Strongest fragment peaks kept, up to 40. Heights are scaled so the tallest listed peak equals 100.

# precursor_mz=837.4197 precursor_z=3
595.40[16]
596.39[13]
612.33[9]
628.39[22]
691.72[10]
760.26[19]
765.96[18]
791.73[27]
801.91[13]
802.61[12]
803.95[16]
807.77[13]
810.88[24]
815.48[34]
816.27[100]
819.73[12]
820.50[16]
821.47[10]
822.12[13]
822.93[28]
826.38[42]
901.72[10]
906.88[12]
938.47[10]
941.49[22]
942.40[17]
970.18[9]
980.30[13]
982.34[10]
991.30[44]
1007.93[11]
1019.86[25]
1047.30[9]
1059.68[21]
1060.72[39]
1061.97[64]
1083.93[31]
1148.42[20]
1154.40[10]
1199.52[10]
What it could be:
#1 TNEK(cam)VELQELNDRFANYIEK - very low, 20%
#2 (cam)-TNEKVELQELNDRFANYIEK - very low, 15%
#3 something unlisted - moderate, 65%
Observed mass: 2509.237 Da
Annotation, taking the likeliest candidate:
b_5-NH3 or b_10-H2O++	612.33
y_11++	691.72
y_18+++	765.96
y_19+++	803.95
y_13++	820.50
y_15++	941.49
b_16++	980.30
y_16++	991.30
b_17++	1061.97
y_17++	1083.93
y_18++	1148.42

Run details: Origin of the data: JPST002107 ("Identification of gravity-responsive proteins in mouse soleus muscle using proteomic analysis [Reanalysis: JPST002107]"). The origin of the sample is Mus musculus. Digestion: trypsin. The measurements used LTQ Orbitrap Elite as the mass spectrometer and CID for fragmentation. MS2 resolution: low (0.5 m/z tolerance).